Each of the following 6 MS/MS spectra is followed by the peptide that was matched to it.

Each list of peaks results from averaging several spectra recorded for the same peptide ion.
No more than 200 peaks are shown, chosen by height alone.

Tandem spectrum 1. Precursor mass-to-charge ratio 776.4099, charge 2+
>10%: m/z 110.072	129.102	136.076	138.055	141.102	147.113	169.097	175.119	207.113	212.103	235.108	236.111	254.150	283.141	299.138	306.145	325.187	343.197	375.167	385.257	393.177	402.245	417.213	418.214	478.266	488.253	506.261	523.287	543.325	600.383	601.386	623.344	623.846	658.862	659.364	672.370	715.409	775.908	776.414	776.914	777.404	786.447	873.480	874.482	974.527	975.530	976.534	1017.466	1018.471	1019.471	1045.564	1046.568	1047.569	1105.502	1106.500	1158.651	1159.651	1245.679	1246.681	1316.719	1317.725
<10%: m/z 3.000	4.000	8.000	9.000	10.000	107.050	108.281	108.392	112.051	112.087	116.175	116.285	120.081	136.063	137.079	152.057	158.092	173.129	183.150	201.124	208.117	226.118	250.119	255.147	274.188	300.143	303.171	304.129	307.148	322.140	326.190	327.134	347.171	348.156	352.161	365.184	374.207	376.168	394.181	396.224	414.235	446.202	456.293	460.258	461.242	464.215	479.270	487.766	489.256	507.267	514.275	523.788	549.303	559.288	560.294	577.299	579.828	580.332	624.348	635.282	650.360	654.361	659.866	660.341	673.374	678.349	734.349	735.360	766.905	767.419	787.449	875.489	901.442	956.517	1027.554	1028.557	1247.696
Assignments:
m/z 112.087: imm. R-NH3
m/z 136.076: imm. Y
m/z 137.079: imm. Y isotope
m/z 158.092: y1-NH3
m/z 175.119: y1
m/z 207.113: a2
m/z 208.117: a2 isotope
m/z 235.108: b2
m/z 236.111: b2 isotope
m/z 274.188: y2
m/z 304.129: YAS-H2O internal
m/z 306.145: b3
m/z 307.148: b3 isotope
m/z 322.140: YAS internal
m/z 343.197: ASLA internal
m/z 365.184: a4
m/z 375.167: b4-H2O
m/z 376.168: b4-H2O isotope
m/z 393.177: b4
m/z 394.181: b4 isotope
m/z 402.245: y4
m/z 478.266: a5
m/z 479.270: a5 isotope
m/z 506.261: b5
m/z 507.267: b5 isotope
m/z 549.303: a6
m/z 559.288: b6-H2O
m/z 560.294: b6-H2O isotope
m/z 577.299: b6
m/z 650.360: y13-H2O++
m/z 660.341: b7-H2O
m/z 678.349: b7
m/z 776.414: precursor++
m/z 776.914: precursor++ isotope
m/z 777.404: precursor++ 2nd isotope
Leading candidate: AYASLATSADK[Propionamide]GAVR (0.99)
Modified residues: propionamide on K11
Molecular formula: C66H110N20O23
Bonds covered: 9 of 14
Source protein: Dihydroxy-acid dehydratase (ilvD, P05791)
Taxon: Escherichia coli

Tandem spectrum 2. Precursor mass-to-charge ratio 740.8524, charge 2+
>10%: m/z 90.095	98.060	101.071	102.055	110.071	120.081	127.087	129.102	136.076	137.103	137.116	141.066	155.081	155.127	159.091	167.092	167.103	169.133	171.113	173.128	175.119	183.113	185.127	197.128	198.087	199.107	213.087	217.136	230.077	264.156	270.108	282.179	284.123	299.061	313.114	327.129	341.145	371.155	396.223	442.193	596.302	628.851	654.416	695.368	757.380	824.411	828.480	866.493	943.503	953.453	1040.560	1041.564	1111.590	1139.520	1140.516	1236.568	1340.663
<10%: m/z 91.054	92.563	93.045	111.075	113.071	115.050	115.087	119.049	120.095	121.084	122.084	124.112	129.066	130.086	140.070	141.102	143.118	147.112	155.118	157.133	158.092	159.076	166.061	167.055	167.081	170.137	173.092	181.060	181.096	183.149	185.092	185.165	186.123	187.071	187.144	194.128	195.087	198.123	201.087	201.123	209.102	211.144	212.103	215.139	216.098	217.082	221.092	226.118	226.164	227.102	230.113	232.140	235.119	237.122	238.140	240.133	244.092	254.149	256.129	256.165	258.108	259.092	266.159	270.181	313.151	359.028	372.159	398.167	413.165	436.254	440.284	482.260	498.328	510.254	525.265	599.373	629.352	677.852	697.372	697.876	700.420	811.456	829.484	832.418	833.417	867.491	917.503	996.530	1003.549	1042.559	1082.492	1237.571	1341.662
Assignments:
m/z 102.055: imm. E
m/z 185.127: y1
m/z 217.136: a2
m/z 282.179: y2
m/z 396.223: y3
m/z 525.265: y4
m/z 596.302: y5
m/z 695.368: y6
m/z 824.411: y7
m/z 953.453: y8
m/z 1082.492: y9
m/z 1139.520: y10
m/z 1140.516: y10 isotope
m/z 1236.568: y11
m/z 1237.571: y11 isotope
Leading candidate: LMPGEEEVAENPR[Label:13C(6)15N(4)] (0.90)
Modified residues: a heavy SILAC label on R13
Molecular formula: C55[13C]6H99N13[15N]4O23S
Bonds covered: 11 of 12
Source protein: Ribosomal RNA small subunit methyltransferase H (rsmH, P60390)
Taxon: Escherichia coli

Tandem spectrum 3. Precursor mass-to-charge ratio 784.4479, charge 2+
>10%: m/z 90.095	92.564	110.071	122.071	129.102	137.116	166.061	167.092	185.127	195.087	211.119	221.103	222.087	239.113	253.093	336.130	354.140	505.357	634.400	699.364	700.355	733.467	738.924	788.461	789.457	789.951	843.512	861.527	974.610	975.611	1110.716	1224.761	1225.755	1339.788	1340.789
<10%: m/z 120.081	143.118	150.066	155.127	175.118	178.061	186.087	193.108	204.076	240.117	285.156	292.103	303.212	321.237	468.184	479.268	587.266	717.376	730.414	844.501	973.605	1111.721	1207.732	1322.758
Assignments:
m/z 110.071: imm. H
m/z 175.118: y1
m/z 211.119: a2
m/z 221.103: b2-H2O
m/z 239.113: b2
m/z 240.117: b2 isotope
m/z 321.237: AIK[Label:13C(6)15N(2)] internal
m/z 336.130: b3-H2O
m/z 354.140: b3
m/z 468.184: b4
m/z 479.268: DNK[Label:13C(6)15N(2)]L internal
m/z 587.266: b5-NH3
m/z 699.364: b6-H2O
m/z 700.355: b6-NH3
m/z 717.376: b6
Leading candidate: THDNK[Label:13C(6)15N(2)]LQVEAIK[Label:13C(6)15N(2)]R (0.90)
Modified residues: a heavy SILAC label on K5 and a heavy SILAC label on K12
Molecular formula: C54[13C]12H114N18[15N]4O21
Bonds covered: 5 of 12
Source protein: Aspartate carbamoyltransferase regulatory chain (pyrI, P0A7F3)
Taxon: Escherichia coli

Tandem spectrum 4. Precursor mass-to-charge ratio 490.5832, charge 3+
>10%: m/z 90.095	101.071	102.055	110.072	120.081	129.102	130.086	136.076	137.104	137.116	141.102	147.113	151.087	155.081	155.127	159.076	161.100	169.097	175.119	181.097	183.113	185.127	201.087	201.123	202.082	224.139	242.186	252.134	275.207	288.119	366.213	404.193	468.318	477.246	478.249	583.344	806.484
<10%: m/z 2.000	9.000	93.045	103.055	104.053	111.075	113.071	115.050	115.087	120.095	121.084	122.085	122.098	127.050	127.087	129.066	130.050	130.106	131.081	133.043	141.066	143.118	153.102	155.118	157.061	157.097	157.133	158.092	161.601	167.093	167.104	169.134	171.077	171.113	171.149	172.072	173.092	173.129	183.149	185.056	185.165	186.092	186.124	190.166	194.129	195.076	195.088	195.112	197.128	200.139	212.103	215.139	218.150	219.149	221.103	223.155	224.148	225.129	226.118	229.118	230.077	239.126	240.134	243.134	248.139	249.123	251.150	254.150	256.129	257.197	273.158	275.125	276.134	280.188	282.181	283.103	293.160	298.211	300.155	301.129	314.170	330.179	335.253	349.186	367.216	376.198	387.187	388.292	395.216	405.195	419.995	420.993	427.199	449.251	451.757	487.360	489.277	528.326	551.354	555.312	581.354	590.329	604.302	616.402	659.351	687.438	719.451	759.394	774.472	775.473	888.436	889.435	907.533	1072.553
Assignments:
m/z 102.055: imm. E
m/z 120.081: imm. F
m/z 121.084: imm. F isotope
m/z 185.127: y1
m/z 249.123: a2
m/z 298.211: y2
m/z 468.318: y4
m/z 583.344: y5
m/z 719.451: y6
m/z 806.484: y7
m/z 907.533: y8
Leading candidate: FEGNDTSK[Label:13C(6)15N(2)]DAVLR[Label:13C(6)15N(4)] (0.90)
Modified residues: a heavy SILAC label on K8 and a heavy SILAC label on R13
Molecular formula: C49[13C]12H98N12[15N]6O23
Bonds covered: 7 of 12
Source protein: Outer membrane protein assembly factor BamA (bamA, P0A940)
Taxon: Escherichia coli

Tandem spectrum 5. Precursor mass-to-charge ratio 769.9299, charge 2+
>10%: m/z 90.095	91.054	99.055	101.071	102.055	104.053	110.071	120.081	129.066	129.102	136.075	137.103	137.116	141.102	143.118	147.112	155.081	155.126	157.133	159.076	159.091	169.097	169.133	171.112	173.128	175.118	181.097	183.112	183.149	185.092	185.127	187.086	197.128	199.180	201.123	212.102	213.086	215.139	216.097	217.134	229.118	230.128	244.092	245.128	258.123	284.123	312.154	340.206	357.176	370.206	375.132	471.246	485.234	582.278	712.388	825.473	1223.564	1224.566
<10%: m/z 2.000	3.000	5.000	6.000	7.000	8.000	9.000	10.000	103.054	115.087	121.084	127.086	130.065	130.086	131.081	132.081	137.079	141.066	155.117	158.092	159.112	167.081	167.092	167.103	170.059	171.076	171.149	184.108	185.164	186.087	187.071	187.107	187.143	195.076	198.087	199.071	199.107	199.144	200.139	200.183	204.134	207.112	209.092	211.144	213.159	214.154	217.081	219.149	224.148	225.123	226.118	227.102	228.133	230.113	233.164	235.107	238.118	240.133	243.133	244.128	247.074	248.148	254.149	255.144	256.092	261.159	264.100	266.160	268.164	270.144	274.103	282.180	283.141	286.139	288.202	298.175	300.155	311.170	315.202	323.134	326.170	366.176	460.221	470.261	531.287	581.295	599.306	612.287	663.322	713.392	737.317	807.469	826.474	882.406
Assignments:
m/z 101.071: imm. Q
m/z 104.053: imm. M
m/z 137.116: y1-H2O
m/z 155.126: y1
m/z 199.180: a2
m/z 200.183: a2 isotope
m/z 266.160: y2-NH3
m/z 340.206: y3
m/z 471.246: y4
m/z 582.278: y5-NH3
m/z 599.306: y5
m/z 712.388: y6
m/z 713.392: y6 isotope
m/z 825.473: y7
m/z 826.474: y7 isotope
Leading candidate: LIMDQIILQMGQK[Label:13C(6)15N(2)] (0.90)
Modified residues: a heavy SILAC label on K13
Molecular formula: C61[13C]6H119N15[15N]2O19S2
Bonds covered: 6 of 12
Source protein: Chaperone SurA (surA, P0ABZ6)
Taxon: Escherichia coli

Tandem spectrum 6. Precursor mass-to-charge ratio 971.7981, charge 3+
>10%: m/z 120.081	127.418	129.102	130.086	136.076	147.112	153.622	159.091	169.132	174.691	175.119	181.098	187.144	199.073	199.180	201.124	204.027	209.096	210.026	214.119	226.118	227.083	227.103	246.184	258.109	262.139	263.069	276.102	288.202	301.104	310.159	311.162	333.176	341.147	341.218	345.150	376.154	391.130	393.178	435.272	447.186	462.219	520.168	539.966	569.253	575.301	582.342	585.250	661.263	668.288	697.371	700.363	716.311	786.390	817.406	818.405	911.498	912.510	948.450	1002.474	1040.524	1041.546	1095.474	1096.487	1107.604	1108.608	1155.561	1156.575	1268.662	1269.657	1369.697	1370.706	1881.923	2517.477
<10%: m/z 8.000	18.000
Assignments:
m/z 120.081: imm. F
m/z 159.091: imm. W
m/z 175.119: y1
m/z 288.202: y2
m/z 435.272: y3
m/z 582.342: y4
m/z 697.371: y5
m/z 911.498: y7
m/z 912.510: y7 isotope
m/z 1040.524: y8
m/z 1041.546: b8
m/z 1155.561: y9
m/z 1156.575: y9 isotope
m/z 1268.662: y10
m/z 1269.657: y10 isotope
m/z 1369.697: y11
m/z 1370.706: y11 isotope
Leading candidate: C[Carbamidomethyl]LNWEPKIDMQETIDETLDFFLR (0.99)
Modified residues: carbamidomethylation on C1
Molecular formula: C130H197N31O41S2
Bonds covered: 11 of 22

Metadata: The origin of the sample is Escherichia coli. For these spectra the fragmentation method was HCD.